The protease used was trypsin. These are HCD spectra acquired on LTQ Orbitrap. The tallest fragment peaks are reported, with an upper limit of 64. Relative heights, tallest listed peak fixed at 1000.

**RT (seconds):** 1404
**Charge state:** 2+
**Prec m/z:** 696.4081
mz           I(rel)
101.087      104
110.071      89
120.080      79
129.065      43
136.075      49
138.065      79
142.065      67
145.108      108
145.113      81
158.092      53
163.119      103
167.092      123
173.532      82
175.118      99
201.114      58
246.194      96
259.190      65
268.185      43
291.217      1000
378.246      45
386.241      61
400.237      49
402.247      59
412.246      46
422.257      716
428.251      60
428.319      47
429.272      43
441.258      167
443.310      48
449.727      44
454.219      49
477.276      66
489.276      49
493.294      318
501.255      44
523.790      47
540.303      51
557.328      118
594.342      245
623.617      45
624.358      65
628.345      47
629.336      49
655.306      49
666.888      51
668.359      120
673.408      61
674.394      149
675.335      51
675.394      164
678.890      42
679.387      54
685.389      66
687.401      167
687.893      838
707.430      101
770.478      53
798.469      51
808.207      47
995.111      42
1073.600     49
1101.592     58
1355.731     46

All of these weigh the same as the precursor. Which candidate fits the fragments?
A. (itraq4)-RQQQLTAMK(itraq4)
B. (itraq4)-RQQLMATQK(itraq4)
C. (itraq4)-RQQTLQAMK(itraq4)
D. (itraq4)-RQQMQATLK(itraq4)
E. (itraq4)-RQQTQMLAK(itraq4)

A - (itraq4)-RQQQLTAMK(itraq4).

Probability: 0.99
Fragment matches: {"y1": 291.217, "parent-NH3++": 687.893, "y2": 422.257, "y3": 493.294, "y4": 594.342, "parent-H2O++": 687.401, "b6-H2O++": 441.258, "b4-NH3": 668.359, "b3": 557.328, "y5": 707.430, "b7-NH3++": 477.276, "b4": 685.389, "b8": 1101.592, "a5": 770.478, "b3-NH3": 540.303, "b5": 798.469, "y8-H2O": 1073.600, "b2-NH3": 412.246, "b2": 429.272}